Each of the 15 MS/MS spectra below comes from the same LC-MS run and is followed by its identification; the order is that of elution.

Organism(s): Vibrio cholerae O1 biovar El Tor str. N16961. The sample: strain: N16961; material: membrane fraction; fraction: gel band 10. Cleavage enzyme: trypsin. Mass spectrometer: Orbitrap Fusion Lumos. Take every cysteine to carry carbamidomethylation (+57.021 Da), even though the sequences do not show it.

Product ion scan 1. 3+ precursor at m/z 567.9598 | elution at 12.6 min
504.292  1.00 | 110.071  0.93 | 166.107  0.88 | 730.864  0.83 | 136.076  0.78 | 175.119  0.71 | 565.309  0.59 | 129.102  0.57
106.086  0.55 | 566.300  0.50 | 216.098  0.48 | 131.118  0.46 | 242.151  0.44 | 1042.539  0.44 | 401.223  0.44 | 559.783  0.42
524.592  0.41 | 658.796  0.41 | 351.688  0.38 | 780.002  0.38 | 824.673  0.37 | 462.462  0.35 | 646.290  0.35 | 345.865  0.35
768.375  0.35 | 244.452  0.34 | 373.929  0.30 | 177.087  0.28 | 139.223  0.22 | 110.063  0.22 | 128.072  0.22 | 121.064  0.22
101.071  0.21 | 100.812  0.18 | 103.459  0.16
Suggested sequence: LQSNQKSDVHVQYR
P(correct): 90%
Explained intensity: 37%
From protein: Lipoprotein (VC_1895, Q9KQV3)
Peaks accounted for: 101.07: imm(Q) | 110.07: imm(H) | 136.08: imm(Y) | 175.12: y1 | 242.15: b2 | 351.69: y5^2+ | 401.22: y6^2+ | 565.31: y4 | 566.30: y9^2+ | 730.86: y12^2+

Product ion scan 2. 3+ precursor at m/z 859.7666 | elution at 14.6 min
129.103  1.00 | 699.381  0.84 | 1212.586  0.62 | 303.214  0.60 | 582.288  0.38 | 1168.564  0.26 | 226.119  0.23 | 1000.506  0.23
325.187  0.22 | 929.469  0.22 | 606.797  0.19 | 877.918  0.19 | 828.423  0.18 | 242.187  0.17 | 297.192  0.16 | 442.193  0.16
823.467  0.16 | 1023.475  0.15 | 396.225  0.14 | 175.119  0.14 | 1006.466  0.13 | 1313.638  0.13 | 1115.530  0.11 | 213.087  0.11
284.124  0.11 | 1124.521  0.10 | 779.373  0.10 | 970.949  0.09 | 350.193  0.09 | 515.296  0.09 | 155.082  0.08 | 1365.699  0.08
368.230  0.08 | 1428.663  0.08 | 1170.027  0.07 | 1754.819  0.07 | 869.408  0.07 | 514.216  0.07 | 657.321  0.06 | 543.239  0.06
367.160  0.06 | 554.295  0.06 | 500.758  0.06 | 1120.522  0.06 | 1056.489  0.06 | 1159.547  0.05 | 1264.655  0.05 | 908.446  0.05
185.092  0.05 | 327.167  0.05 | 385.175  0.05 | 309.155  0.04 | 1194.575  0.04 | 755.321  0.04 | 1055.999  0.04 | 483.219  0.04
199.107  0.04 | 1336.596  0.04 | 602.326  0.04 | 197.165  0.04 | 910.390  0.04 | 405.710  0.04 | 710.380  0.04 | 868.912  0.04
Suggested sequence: LKPGAVAGEPTQDTPDATEPSPDKR
P(correct): 99%
Explained intensity: 73%
From protein: Dihydrolipoyllysine-residue succinyltransferase component of 2-oxoglutarate dehydrogenase complex (VC_2086, Q9KQB4)
Peaks accounted for: 155.08: int(PG) | 175.12: y1 | 185.09: int(PS) | 199.11: int(PT) | 213.09: int(PD) | 226.12: int(PGA) | 242.19: b2 | 284.12: int(GEP) | 303.21: y2 | 309.16: int(PTQ-H2O) | 325.19: int(PGAV) | 327.17: int(PTQ) | 350.19: y6^2+ | 385.18: int(GEPT) | 396.23: int(PGAVA) | 405.71: y7-H2O^2+ | 442.19: int(PTQD) | 500.76: y9^2+ | 514.22: int(PDATE) | 515.30: y4 | 543.24: int(PTQDT) | 602.33: y5 | 606.80: y11^2+ | 657.32: y12^2+ | 699.38: y6 | 779.37: y23^3+ | 823.47: b9 | 828.42: y7 | 868.91: y16-H2O^2+ | 869.41: y16-NH3^2+ | 877.92: y16^2+ | 929.47: y8 | 970.95: y18^2+ | 1000.51: y9 | 1006.47: y19^2+ | 1056.00: y20^2+ | 1115.53: y10 | 1159.55: y23-H2O^2+ | 1168.56: y23^2+ | 1194.58: y11-H2O | 1212.59: y11 | 1264.66: b13 | 1313.64: y12 | 1365.70: b14 | 1428.66: y13 | 1754.82: y16

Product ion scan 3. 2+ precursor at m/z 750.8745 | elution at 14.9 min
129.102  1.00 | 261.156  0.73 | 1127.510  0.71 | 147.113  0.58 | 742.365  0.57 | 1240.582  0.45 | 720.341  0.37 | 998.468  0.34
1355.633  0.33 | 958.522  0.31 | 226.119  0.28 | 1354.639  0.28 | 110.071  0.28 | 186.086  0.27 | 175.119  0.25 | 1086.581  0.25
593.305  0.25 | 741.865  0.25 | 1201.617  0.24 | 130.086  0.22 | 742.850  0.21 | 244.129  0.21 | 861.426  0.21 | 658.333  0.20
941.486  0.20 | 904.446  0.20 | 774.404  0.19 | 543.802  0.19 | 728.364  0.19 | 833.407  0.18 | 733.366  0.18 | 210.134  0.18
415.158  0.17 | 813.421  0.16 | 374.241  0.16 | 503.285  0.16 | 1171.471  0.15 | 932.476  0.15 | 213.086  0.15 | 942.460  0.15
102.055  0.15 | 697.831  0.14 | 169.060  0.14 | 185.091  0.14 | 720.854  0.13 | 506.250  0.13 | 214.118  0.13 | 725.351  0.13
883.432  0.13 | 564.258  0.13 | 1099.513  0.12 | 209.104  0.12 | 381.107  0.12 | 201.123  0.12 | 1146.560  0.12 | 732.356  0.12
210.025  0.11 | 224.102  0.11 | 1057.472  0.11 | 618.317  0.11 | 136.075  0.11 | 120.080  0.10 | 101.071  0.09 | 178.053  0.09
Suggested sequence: ANNDQALRDELNK
P(correct): 99%
Explained intensity: 60%
Peaks accounted for: 101.07: imm(Q) | 102.06: imm(E) | 129.10: y1-H2O | 130.09: y1-NH3 | 147.11: y1 | 169.06: b2-NH3 | 186.09: b2 | 244.13: y2-NH3 | 261.16: y2 | 374.24: y3 | 415.16: b4 | 503.29: y4 | 543.80: y9^2+ | 564.26: b10^2+ | 618.32: y5 | 658.33: y11^2+ | 741.87: precursor-H2O^2+ | 742.37: precursor-NH3^2+ | 774.40: y6 | 883.43: b8 | 958.52: y8 | 998.47: b9 | 1086.58: y9 | 1099.51: a10 | 1127.51: b10 | 1201.62: y10 | 1240.58: b11 | 1354.64: b12 | 1355.63: b12 isotope

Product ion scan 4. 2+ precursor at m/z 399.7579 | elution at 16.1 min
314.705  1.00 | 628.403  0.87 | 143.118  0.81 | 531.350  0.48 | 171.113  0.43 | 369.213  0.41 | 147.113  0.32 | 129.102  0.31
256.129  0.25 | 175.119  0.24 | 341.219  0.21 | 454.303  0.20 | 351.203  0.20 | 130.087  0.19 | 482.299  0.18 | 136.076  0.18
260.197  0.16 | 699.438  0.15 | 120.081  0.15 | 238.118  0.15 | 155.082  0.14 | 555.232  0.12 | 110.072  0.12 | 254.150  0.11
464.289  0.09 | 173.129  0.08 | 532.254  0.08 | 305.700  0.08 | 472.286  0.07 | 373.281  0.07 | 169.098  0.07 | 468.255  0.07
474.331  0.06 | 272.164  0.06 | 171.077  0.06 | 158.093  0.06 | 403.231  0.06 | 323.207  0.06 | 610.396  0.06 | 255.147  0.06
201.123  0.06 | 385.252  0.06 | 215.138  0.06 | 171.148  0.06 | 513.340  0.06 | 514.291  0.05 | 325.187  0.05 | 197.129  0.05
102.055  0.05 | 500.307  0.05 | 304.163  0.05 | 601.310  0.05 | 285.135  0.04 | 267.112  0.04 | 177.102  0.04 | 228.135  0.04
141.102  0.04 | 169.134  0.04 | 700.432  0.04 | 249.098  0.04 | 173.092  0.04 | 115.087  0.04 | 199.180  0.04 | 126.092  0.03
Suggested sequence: VAPGTLLK
P(correct): 99%
Explained intensity: 69%
From protein: HTH cro/C1-type domain-containing protein (VC_0758, Q9KTX2)
Peaks accounted for: 129.10: y1-H2O | 130.09: y1-NH3 | 141.10: int(AP-CO) | 143.12: a2 | 147.11: y1 | 155.08: int(PG) | 169.10: int(AP) | 171.11: b2 | 197.13: int(TL-H2O) | 215.14: int(TL) | 238.12: int(PGT-H2O) | 256.13: int(PGT) | 260.20: y2 | 305.70: y6-H2O^2+ | 314.71: y6^2+ | 325.19: b4 | 341.22: y7-H2O^2+ | 369.21: int(PGTL) | 373.28: y3 | 474.33: y4 | 482.30: int(PGTLL) | 513.34: y5-H2O | 531.35: y5 | 610.40: y6-H2O | 628.40: y6 | 699.44: y7

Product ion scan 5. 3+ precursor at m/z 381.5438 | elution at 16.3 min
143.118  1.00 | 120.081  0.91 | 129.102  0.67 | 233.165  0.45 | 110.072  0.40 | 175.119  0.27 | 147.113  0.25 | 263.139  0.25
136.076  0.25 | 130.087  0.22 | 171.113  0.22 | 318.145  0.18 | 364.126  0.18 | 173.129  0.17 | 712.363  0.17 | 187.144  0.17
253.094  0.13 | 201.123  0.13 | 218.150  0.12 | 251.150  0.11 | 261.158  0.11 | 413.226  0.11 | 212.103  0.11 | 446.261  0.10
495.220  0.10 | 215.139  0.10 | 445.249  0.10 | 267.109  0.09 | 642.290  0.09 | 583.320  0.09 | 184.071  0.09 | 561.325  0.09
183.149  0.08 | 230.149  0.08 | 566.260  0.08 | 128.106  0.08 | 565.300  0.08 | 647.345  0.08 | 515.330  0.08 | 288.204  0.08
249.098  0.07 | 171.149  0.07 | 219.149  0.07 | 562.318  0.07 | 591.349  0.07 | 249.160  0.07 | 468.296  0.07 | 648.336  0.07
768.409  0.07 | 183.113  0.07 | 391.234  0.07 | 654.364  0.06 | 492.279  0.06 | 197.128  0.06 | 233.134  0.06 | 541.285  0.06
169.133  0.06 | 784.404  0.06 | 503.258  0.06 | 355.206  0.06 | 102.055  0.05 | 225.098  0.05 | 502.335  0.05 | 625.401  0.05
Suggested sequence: AVFIEHDIAK
P(correct): 99%
Explained intensity: 47%
From protein: RelB protein (VC_A0349, Q9K3D4)
Peaks accounted for: 102.06: imm(E) | 110.07: imm(H) | 120.08: imm(F) | 129.10: y1-H2O | 130.09: y1-NH3 | 143.12: a2 | 147.11: y1 | 171.11: b2 | 201.12: y2-NH3 | 218.15: y2 | 413.23: y7^2+ | 446.26: y4 | 495.22: int(IEHD) | 583.32: y5 | 712.36: y6

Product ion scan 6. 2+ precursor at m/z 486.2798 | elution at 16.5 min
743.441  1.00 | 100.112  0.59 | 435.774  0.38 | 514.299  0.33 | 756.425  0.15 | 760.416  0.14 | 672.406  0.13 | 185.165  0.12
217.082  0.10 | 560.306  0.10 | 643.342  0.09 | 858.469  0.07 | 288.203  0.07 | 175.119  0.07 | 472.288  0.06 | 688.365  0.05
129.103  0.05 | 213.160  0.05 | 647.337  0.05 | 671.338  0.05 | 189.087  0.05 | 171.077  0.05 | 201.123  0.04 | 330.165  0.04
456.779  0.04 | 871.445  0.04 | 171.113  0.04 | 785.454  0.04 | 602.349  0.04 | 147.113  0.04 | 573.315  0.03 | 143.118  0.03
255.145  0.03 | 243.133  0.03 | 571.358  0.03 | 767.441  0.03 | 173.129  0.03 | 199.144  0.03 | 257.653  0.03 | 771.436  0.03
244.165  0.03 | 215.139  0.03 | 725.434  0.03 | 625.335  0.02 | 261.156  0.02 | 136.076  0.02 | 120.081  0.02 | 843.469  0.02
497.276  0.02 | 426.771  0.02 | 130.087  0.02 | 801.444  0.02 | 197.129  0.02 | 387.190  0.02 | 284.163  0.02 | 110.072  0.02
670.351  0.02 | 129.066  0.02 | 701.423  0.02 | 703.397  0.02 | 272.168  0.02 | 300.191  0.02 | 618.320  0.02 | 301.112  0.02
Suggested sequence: LGLQGDQIK
P(correct): 90%
Explained intensity: 10%
From protein: Succinate--CoA ligase [ADP-forming] subunit beta (sucC, Q9KQB5)
Peaks accounted for: 129.10: y1-H2O | 130.09: y1-NH3 | 143.12: a2 | 147.11: y1 | 171.11: b2 | 560.31: y5 | 670.35: y6-H2O | 671.34: y6-NH3 | 688.37: y6 | 801.44: y7 | 858.47: y8
Likely co-fragmented peptide: TDLEPEIR/2 at m/z 486.75, with 175.12: y1 | 217.08: b2 | 288.20: y2 | 330.17: b3 | 514.30: y4 | 643.34: y5 | 756.43: y6

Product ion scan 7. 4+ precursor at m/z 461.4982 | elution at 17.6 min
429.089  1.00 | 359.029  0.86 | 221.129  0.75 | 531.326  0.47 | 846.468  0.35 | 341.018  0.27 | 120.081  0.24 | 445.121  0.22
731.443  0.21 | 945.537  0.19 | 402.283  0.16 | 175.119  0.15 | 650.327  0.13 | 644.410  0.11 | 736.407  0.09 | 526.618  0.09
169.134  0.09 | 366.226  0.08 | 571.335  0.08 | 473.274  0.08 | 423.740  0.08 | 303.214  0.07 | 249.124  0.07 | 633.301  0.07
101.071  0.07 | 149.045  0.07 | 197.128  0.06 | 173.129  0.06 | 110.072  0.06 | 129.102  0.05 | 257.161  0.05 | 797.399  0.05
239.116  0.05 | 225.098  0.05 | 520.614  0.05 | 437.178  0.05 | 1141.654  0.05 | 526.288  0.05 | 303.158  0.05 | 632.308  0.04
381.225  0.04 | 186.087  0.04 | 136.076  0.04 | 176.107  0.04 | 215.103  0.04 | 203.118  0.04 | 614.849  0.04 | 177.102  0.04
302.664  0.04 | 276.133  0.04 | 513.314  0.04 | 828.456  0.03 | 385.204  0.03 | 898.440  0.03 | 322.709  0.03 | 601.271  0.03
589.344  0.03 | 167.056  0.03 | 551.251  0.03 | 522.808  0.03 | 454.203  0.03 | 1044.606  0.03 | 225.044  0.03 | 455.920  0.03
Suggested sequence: TFQTHSPVVDSIEVKR
P(correct): 99%
Explained intensity: 52%
From protein: Large ribosomal subunit protein bL19 (rplS, Q9KUF7)
Peaks accounted for: 101.07: imm(Q) | 110.07: imm(H) | 120.08: imm(F) | 169.13: int(PV-CO) | 175.12: y1 | 197.13: int(PV) | 215.10: int(VD) | 221.13: a2 | 225.10: int(HS) | 239.12: int(TH) | 249.12: b2 | 257.16: y4-H2O^2+ | 276.13: int(FQ) | 303.21: y2 | 322.71: y5^2+ | 366.23: y6^2+ | 381.23: y10^3+ | 402.28: y3 | 423.74: y7^2+ | 454.20: int(QTHS) | 455.92: y12^3+ | 473.27: y8^2+ | 513.31: y4-H2O | 522.81: y9^2+ | 531.33: y4 | 571.34: y10^2+ | 614.85: y11^2+ | 644.41: y5 | 731.44: y6 | 828.46: y7-H2O | 846.47: y7 | 898.44: b8 | 945.54: y8 | 1044.61: y9 | 1141.65: y10

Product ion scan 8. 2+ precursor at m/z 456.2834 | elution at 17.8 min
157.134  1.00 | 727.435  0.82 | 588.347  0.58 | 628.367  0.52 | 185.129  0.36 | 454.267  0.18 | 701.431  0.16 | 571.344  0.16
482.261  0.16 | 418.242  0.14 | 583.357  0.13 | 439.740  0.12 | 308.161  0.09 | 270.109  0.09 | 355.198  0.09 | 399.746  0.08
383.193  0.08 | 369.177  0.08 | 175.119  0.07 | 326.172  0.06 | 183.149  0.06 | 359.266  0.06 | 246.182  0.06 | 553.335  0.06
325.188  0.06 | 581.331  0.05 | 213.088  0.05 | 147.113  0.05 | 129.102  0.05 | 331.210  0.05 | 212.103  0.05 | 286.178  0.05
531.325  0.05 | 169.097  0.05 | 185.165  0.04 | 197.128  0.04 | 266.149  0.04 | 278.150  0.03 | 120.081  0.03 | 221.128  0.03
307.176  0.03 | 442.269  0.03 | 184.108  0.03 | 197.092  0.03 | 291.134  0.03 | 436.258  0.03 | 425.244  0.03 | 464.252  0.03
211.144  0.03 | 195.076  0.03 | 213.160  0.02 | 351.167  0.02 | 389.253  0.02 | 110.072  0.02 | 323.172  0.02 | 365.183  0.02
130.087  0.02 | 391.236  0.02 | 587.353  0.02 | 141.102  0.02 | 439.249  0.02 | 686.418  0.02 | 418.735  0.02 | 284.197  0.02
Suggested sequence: AIVGPDIVK
P(correct): 99%
Explained intensity: 56%
From protein: Lipoprotein (VC_0973, Q9KTC9)
Peaks accounted for: 129.10: y1-H2O | 130.09: y1-NH3 | 147.11: y1 | 157.13: a2 | 185.13: b2 | 185.17: int(IV-CO) | 213.09: int(PD) | 213.16: int(IV) | 246.18: y2 | 270.11: int(GPD) | 284.20: b3 | 286.18: y5^2+ | 326.17: int(PDI) | 359.27: y3 | 369.18: int(VGPD) | 383.19: int(GPDI) | 553.34: y5-H2O | 571.34: y5 | 628.37: y6 | 727.44: y7
Likely co-fragmented peptide: NPLGLSGVR/2 at m/z 456.77, with 175.12: y1 | 212.10: b2 | 325.19: b3 | 331.21: y3 | 418.24: y4 | 531.33: y5 | 588.35: y6 | 701.43: y7

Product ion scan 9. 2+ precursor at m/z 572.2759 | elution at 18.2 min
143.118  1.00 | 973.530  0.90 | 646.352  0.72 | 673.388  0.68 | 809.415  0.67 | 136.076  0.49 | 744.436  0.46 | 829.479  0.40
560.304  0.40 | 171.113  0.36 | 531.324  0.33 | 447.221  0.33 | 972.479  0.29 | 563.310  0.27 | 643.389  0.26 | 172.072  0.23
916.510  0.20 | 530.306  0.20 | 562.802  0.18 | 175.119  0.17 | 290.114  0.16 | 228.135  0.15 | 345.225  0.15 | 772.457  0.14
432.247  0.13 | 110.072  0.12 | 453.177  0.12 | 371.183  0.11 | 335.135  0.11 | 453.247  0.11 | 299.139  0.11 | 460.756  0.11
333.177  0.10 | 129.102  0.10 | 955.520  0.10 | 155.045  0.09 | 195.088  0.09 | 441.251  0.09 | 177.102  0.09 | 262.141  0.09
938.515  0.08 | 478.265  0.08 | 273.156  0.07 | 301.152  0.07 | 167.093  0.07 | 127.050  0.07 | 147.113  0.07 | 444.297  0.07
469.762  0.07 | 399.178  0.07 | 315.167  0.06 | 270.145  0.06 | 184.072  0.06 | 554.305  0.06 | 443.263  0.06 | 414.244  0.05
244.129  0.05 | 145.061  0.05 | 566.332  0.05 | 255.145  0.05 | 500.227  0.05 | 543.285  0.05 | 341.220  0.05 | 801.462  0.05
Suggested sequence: GNYYDSVGLR
P(correct): 99%
Explained intensity: 28%
From protein: Lipoprotein NlpI (VC_0648, Q9KU75)
Peaks accounted for: 136.08: imm(Y) | 155.05: b2-NH3 | 172.07: b2 | 175.12: y1 | 244.13: int(SVG) | 315.17: y6-NH3^2+ | 335.14: b3 | 345.23: y3 | 444.30: y4 | 531.32: y5 | 646.35: y6 | 809.42: y7 | 972.48: y8
Likely co-fragmented peptide: GLGSGVIINADK/2 at m/z 572.33, with 147.11: y1 | 171.11: b2 | 228.14: b3 | 262.14: y2 | 333.18: y3 | 447.22: y4 | 560.30: y5 | 673.39: y6 | 772.46: y7 | 829.48: y8 | 916.51: y9 | 973.53: y10

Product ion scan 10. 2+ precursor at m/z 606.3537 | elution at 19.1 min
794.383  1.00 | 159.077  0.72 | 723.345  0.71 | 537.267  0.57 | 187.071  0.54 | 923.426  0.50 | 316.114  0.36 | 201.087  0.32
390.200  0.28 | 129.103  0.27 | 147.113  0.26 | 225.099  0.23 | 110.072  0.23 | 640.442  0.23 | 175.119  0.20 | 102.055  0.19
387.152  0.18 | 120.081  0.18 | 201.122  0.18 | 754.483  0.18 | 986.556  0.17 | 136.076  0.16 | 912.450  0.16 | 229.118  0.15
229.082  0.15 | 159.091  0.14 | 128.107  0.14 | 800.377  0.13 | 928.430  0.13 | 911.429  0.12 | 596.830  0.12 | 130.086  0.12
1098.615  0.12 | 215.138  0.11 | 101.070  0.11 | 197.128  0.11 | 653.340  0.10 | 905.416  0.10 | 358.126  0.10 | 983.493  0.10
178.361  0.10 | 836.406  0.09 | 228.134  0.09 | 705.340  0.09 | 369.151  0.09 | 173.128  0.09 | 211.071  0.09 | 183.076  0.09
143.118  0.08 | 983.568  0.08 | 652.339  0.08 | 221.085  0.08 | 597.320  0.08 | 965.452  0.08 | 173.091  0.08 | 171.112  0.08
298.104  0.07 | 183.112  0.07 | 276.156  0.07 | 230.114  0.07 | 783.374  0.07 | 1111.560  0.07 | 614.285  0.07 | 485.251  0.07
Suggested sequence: IDTQNPGIILK
P(correct): 90%
Explained intensity: 14%
From protein: Single-stranded-DNA-specific exonuclease RecJ (VC_2417, Q9KPF1)
Peaks accounted for: 101.07: imm(Q) | 129.10: y1-H2O | 130.09: y1-NH3 | 147.11: y1 | 201.12: a2 | 229.12: b2 | 640.44: y6 | 754.48: y7 | 1098.62: y10

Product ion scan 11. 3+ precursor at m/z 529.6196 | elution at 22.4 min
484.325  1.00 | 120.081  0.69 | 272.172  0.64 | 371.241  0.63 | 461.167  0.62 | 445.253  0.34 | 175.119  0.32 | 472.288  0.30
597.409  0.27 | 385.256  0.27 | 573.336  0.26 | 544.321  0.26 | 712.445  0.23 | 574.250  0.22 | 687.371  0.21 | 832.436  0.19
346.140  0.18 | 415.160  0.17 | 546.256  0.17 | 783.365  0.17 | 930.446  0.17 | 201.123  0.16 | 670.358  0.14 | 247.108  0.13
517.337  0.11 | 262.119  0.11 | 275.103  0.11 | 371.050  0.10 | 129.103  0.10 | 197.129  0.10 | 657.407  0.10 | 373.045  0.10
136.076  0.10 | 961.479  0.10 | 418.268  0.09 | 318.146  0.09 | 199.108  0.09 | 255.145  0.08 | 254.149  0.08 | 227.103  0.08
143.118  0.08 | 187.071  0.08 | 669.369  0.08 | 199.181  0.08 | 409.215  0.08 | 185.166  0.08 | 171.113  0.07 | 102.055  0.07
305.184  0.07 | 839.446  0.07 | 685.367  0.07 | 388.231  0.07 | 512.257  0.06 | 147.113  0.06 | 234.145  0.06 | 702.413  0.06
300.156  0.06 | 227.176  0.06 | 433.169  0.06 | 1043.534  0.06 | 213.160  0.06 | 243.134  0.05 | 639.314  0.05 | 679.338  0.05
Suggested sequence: LHGAGFEAFLVGGGVR
P(correct): 90%
Explained intensity: 19%
From protein: Poly(A) polymerase I (pcnB, Q9KUC8)
Peaks accounted for: 102.06: imm(E) | 120.08: imm(F) | 175.12: y1 | 388.23: y4 | 445.25: y5 | 544.32: y6 | 657.41: y7 | 930.45: b9 | 1043.53: b10

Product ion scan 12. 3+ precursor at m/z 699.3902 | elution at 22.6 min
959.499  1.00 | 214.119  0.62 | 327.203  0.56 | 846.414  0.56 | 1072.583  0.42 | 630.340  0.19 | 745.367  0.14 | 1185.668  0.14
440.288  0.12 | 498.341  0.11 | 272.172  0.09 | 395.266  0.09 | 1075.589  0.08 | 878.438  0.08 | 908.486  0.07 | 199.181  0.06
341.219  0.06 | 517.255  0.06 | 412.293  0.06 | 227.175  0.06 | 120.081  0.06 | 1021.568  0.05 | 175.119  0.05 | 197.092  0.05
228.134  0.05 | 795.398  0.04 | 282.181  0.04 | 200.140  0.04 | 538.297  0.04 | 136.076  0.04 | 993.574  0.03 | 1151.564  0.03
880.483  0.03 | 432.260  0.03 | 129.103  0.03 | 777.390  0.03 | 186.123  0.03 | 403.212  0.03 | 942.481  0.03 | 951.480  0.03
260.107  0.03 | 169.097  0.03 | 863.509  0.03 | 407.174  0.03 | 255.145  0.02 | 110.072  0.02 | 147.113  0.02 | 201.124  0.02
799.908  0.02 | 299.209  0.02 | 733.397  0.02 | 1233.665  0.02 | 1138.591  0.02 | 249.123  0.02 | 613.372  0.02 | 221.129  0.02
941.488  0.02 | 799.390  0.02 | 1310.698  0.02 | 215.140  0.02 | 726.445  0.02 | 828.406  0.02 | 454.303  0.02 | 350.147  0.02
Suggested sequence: RPEPDLSLLPDHIDPLLR
P(correct): 90%
Explained intensity: 12%
From protein: Single-stranded-DNA-specific exonuclease RecJ (VC_2417, Q9KPF1)
Peaks accounted for: 110.07: imm(H) | 175.12: y1 | 432.26: y7^2+ | 498.34: y4 | 538.30: y9^2+ | 613.37: y5 | 726.45: y6 | 733.40: b13-H2O^2+ | 777.39: b7-H2O | 795.40: b7 | 799.91: b14^2+ | 863.51: y7 | 880.48: a8 | 908.49: b8 | 993.57: a9 | 1021.57: b9 | 1075.59: y9 | 1233.67: b11

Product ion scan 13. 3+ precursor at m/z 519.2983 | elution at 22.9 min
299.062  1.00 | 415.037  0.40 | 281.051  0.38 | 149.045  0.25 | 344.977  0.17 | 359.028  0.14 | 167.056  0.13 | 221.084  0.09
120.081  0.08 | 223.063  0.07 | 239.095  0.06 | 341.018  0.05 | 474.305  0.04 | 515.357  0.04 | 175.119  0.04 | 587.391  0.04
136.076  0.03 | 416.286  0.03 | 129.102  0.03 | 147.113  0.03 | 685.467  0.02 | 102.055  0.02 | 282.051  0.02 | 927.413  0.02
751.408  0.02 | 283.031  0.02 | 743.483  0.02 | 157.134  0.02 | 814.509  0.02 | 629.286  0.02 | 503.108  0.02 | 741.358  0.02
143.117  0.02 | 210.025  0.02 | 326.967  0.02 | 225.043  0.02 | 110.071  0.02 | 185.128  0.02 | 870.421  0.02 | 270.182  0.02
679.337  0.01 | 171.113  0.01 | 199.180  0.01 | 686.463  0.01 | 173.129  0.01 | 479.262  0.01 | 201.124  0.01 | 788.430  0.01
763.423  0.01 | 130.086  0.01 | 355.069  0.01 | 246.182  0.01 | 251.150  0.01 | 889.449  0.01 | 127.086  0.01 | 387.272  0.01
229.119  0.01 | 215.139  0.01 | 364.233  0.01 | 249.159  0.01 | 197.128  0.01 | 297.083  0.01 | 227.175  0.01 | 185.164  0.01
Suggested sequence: IGSQQDLAGVISVLR
P(correct): 90%
Explained intensity: 7%
From protein: Periplasmic chaperone PpiD (VC_1918, Q9KQT0)
Peaks accounted for: 143.12: a2 | 171.11: b2 | 175.12: y1 | 387.27: y3 | 474.31: y4 | 587.39: y5 | 629.29: b6 | 686.46: y6 | 743.48: y7 | 814.51: y8 | 870.42: b9

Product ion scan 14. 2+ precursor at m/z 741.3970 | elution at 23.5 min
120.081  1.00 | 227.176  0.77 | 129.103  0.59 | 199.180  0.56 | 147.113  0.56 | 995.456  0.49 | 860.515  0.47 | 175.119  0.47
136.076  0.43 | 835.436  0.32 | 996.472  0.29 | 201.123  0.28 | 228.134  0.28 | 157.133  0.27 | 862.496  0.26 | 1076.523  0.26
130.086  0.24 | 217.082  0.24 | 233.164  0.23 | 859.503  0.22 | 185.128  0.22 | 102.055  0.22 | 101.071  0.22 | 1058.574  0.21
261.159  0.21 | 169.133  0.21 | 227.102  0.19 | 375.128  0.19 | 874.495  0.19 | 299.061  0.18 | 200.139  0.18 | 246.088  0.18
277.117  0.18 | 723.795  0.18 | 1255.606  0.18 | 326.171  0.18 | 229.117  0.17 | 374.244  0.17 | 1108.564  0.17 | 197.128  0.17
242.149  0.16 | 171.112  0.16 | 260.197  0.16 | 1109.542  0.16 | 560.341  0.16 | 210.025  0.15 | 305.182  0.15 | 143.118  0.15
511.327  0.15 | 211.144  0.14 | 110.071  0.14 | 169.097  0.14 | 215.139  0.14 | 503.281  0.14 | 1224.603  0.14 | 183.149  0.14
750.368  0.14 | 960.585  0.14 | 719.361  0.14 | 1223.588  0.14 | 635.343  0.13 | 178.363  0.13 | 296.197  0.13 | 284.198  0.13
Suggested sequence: ILFICGGAFAGLDK
P(correct): 90%
Explained intensity: 35%
From protein: ATP-dependent Clp protease ATP-binding subunit ClpX (clpX, Q9KQS7)
Peaks accounted for: 120.08: imm(F) | 129.10: y1-H2O | 130.09: y1-NH3 | 147.11: y1 | 199.18: a2 | 227.18: b2 | 242.15: int(AGL) | 374.24: b3 | 503.28: y5 | 835.44: y9 | 995.46: y10 | 1108.56: y11 | 1255.61: y12

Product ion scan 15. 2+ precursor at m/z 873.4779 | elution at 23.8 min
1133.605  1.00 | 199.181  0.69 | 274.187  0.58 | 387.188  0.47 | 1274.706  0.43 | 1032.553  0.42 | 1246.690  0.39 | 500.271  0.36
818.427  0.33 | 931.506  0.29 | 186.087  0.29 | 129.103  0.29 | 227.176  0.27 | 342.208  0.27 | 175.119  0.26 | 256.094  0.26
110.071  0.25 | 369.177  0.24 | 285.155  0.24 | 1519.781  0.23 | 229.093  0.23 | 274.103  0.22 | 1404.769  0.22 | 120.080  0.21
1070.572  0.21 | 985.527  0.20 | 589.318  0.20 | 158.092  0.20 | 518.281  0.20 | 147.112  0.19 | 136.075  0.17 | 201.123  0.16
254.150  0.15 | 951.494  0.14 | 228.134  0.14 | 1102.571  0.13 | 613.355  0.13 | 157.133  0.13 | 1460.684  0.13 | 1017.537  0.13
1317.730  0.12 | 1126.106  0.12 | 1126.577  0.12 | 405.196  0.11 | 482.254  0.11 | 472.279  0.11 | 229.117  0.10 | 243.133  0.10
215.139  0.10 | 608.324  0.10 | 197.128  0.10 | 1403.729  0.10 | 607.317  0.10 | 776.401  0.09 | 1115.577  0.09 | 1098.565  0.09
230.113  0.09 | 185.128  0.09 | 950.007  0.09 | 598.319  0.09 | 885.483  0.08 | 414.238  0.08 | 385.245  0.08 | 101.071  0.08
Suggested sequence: LIDSAITTLTQAIEEK
P(correct): 99%
Explained intensity: 59%
From protein: Fatty acid oxidation complex subunit alpha (fadB, Q9KNI1)
Peaks accounted for: 101.07: imm(Q) | 129.10: y1-H2O | 147.11: y1 | 157.13: int(AI-CO) | 185.13: int(AI) | 197.13: int(IT-H2O) | 199.18: a2 | 201.12: int(ID-CO) | 215.14: int(IT) | 227.18: b2 | 229.12: int(ID) | 230.11: int(TQ) | 243.13: int(IE) | 256.09: int(DSA-H2O) | 274.10: int(DSA) | 342.21: b3 | 387.19: y3-H2O | 405.20: y3 | 472.28: a5 | 482.25: b5-H2O | 500.27: b5 | 518.28: y4 | 589.32: y5 | 613.36: b6 | 818.43: y7 | 931.51: y8 | 1032.55: y9 | 1115.58: y10-H2O | 1133.61: y10 | 1246.69: y11 | 1317.73: y12 | 1404.77: y13 | 1519.78: y14